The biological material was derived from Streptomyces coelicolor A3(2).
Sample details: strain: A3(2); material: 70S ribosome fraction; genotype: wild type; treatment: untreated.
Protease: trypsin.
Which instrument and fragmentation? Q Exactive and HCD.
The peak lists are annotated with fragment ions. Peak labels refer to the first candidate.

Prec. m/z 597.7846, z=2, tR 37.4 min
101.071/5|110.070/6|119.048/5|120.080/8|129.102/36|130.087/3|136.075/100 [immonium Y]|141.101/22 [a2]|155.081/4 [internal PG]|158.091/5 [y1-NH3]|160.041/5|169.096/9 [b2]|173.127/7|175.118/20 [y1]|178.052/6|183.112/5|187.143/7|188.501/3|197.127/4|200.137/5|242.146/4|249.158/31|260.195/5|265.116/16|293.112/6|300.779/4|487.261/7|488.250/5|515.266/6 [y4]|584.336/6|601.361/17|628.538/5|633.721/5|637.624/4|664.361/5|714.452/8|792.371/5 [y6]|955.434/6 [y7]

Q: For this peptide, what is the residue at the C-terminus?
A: It is arginine (R).

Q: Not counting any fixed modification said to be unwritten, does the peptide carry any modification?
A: Nope.

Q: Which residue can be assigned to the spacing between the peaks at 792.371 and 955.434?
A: Subtraction gives 163.063, which matches the residue mass of tyrosine (Y) (163.063).

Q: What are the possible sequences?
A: APAYNYPGWR
Probability: 0.99

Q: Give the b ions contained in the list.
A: b2.

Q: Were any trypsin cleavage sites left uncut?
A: Missed cleavages: none.